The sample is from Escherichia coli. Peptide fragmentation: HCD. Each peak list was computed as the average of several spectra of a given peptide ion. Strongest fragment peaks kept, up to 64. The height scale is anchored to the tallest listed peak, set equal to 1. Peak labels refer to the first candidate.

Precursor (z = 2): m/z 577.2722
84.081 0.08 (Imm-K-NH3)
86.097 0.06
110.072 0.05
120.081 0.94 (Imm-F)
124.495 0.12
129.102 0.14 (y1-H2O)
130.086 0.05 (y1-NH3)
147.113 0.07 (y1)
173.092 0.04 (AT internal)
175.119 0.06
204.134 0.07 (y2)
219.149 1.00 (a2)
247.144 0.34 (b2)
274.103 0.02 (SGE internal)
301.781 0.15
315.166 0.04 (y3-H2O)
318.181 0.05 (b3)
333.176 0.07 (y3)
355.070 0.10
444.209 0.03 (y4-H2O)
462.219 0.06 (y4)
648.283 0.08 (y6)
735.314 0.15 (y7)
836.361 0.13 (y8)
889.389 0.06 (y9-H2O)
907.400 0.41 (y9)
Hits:
1. FVATSGEEEGK (0.99)
Modified residues: none
Molecular formula: C49H76N12O20
Protein's organism: Escherichia coli